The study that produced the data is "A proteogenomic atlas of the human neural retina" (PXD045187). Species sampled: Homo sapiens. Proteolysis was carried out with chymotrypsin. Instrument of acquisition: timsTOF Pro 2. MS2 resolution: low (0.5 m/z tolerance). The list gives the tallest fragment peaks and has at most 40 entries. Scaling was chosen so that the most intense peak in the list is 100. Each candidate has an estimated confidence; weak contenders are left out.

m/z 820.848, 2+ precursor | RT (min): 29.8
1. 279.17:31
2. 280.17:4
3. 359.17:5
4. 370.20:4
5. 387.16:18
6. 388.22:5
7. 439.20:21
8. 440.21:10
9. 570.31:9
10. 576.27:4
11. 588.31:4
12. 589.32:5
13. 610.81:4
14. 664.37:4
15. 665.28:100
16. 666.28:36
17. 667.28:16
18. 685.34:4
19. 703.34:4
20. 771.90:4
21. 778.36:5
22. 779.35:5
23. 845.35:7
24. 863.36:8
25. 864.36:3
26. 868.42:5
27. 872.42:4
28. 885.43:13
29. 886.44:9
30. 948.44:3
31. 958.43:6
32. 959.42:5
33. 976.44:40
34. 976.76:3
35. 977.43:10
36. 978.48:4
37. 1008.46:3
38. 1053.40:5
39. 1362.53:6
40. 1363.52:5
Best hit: SAGATSLDC(cam)IPEC(cam)PY 0.99
Chemical formula: C68H105N17O26S2
Theoretical neutral mass: 1639.6858 Da
Share of listed intensity explained: 70%
Bond coverage: 7 of 14
Precursor neutral mass: 1639.681 Da
Identified fragments: 279.17 y(2), 370.20 b(5)-H2O, 388.22 b(5), 439.20 y(3), 570.31 b(7)-H2O, 588.31 b(7), 665.28 y(5), 666.28 y(5) 13C, 685.34 b(8)-H2O, 703.34 b(8), 778.36 y(6), 845.35 b(9)-H2O, 863.36 b(9), 864.36 b(9) 13C, 948.44 a(10), 958.43 b(10)-H2O, 976.44 b(10), 1053.40 y(8), 1362.53 b(13), 1363.52 b(13) 13C